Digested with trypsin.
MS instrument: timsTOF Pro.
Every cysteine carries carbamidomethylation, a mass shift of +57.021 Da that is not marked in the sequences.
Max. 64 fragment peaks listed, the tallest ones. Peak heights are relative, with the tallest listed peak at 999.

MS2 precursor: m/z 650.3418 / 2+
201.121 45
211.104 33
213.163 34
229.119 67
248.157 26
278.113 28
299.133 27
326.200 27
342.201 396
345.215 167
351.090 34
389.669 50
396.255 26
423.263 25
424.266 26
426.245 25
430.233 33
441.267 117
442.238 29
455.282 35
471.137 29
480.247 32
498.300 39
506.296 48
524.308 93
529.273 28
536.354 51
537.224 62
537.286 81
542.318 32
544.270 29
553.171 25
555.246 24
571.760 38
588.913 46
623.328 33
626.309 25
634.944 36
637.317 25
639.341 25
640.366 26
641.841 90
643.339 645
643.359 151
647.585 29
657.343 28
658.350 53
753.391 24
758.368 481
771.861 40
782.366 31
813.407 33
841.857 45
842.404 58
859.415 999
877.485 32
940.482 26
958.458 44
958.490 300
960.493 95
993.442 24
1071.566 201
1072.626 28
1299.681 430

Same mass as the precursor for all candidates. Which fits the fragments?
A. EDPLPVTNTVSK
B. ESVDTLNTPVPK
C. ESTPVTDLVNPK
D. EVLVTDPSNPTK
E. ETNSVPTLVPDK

The answer is D, EVLVTDPSNPTK. The b and y ion matches total 0 for A, 0 for B, 0 for C, 12 for D and 0 for E.

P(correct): 0.99
Peak labels:
y8: 859.415
y6: 643.339
y7: 758.368
precursor: 1299.681
b3: 342.201
y9: 958.490
y10: 1071.566
y3: 345.215
b4: 441.267
b5-H2O: 524.308
b2: 229.119
a2: 201.121
b2-H2O: 211.104
b5: 542.318
b6: 657.343
internal PSN: 299.133
y2: 248.157
y9-H2O: 940.482
y6-NH3: 626.309
b6-H2O: 639.341
b4-H2O: 423.263